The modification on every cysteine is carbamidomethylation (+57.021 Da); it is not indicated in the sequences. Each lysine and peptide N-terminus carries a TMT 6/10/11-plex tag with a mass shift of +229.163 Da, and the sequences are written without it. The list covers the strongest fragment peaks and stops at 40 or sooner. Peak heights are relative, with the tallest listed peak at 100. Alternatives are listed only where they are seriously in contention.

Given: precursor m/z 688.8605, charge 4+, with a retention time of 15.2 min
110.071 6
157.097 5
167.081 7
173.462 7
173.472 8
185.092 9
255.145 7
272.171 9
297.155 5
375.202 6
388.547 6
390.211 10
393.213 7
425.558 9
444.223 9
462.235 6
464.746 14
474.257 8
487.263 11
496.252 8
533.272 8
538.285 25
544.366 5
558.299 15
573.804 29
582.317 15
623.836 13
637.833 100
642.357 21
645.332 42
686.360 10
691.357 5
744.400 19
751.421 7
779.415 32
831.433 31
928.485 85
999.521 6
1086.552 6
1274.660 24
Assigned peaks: 272.171 (y2); 487.263 (y4); 558.299 (y5); 645.332 (y6); 744.400 (y7); 831.433 (y8); 928.485 (y9); 464.746 (y9²⁺); 999.521 (y10); 1086.552 (y11); 691.357 (y14²⁺); 642.357 (b4); 779.415 (b5); 390.211 (b5²⁺); 474.257 (b7²⁺); 538.285 (b8²⁺); 573.804 (b9²⁺); 1274.660 (b10); 637.833 (b10²⁺); 425.558 (b10³⁺); 686.360 (b11²⁺); 255.145 (y2-NH3); 751.421 (a5); 157.097 (int(PS-CO)); 167.081 (int(PS-H2O)); 185.092 (int(PS)); 297.155 (int(PAQ)); 393.213 (int(PPPT)); 496.252 (int(PAQAQ)); 110.071 (H immonium)
Peptide matches:
- FAGHHPAQAQPPPTSAPSVSASQPR	very high, 99%
Precursor mass error: +3.1 ppm | Explained intensity: 87% | Bonds covered: 16 of 24 | From protein: Uncharacterized protein (CTHT_0029810, G0S8G6) | Location: 6-30 | Order not shown by the fragments: F1-H4, P6-A7, P12-T14, S22-Q23, P24-R25

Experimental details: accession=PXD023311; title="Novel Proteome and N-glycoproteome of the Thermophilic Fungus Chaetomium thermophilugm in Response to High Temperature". Organism(s): Thermochaetoides thermophila. Sample conditions: strain: CGMCC 3.17990; material: mycelium; medium: CCM medium; time: 3 days growth; temperature: 30, 50 and 55 °C mixed in one TMT set; fraction: 1. The peptides come from proteins digested with trypsin. Setup: Q Exactive Plus, HCD.